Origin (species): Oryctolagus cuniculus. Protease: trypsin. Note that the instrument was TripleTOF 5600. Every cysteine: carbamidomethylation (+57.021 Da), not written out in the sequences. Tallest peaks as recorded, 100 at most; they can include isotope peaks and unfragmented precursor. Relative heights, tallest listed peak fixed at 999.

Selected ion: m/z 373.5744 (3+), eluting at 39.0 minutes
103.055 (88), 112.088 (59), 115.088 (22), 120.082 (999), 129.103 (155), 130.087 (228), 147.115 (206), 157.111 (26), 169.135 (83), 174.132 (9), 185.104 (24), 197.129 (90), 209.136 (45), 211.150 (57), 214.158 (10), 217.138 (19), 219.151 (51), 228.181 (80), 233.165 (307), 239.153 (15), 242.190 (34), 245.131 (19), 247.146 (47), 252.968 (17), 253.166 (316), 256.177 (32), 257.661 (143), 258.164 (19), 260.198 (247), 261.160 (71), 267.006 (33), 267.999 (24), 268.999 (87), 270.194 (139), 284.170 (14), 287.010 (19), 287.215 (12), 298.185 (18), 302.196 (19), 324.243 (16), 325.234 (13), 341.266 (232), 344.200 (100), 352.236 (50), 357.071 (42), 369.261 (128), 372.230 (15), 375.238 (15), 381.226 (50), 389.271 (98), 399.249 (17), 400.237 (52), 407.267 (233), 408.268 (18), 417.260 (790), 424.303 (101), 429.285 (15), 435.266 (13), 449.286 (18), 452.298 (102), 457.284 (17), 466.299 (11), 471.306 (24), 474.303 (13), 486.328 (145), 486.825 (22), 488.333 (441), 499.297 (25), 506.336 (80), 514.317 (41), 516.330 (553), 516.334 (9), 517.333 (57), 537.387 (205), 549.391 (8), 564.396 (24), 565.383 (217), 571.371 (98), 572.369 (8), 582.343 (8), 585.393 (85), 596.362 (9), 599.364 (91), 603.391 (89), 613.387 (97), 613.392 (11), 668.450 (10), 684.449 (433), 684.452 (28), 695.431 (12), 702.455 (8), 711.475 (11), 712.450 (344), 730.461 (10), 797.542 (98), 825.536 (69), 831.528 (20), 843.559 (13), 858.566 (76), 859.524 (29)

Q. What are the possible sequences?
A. FIRVPVFLK (0.99)

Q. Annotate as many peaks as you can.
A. 112.088 imm R-17, 120.082 imm F, 129.103 y1-18, 130.087 y1-17, 147.115 y1, 169.135 internal VP-28, 197.129 internal VP, 209.136 b3^2+, 219.151 internal VF-28, 228.181 internal RV-28, 233.165 a2, 247.146 internal VF, 256.177 internal RV, 260.198 y2, 261.160 b2, 270.194 internal IR, 298.185 b5-18^2+, 302.196 y5^2+, 344.200 internal PVF, 369.261 internal IRV, 389.271 a3, 399.249 b3-18, 400.237 b3-17, 407.267 y3, 408.268 y3 iso1, 417.260 b3, 452.298 internal RVPV, 457.284 internal PVFL, 486.328 y8^2+, 486.825 y8^2+ iso1, 499.297 b4-17, 506.336 y4, 516.330 b4, 517.333 b4 iso1, 585.393 a5, 596.362 b5-17, 603.391 y5, 613.387 b5, 695.431 b6-17, 702.455 y6, 712.450 b6, 831.528 a7, 858.566 y7, 859.524 b7

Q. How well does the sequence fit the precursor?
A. Error +0.2 ppm vs. calculated m/z 373.5743.

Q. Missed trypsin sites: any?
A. The peptide has 1, after R3.